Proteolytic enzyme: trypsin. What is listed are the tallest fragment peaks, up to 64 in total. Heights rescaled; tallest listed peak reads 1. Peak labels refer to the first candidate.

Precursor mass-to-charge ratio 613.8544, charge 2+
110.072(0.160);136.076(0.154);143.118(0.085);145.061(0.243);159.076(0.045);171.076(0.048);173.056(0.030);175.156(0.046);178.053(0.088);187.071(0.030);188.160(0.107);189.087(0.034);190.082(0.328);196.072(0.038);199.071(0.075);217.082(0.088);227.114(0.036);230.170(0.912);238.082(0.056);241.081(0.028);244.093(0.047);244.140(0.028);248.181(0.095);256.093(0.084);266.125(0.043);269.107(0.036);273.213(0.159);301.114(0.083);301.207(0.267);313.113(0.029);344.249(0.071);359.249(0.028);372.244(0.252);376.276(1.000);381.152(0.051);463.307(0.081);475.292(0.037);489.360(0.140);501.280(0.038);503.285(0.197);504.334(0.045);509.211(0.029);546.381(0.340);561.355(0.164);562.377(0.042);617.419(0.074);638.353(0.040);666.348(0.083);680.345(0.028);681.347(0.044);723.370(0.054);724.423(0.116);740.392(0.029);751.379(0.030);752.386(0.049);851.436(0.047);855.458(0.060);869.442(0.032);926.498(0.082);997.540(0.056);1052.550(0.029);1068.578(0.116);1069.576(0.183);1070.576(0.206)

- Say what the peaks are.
  376.276 is y1 +K(tmt) | 504.334 is y2 +Q | 561.355 is y3 +G | 724.423 is y4 +Y | 855.458 is y5 +M | 926.498 is y6 +A | 301.207 is b1 +(tmt)-A | 372.244 is b2 +A | 503.285 is b3 +M | 666.348 is b4 +Y | 723.370 is b5 +G | 851.436 is b6 +Q | 359.249 is y1-NH3 | 273.213 is a1 | 344.249 is a2 | 475.292 is a3 | 638.353 is a4 | 136.076 is Imm-Y | 230.170 is tag ion

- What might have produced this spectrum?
  (tmt)-AAMYGQK(tmt) (confidence 99%)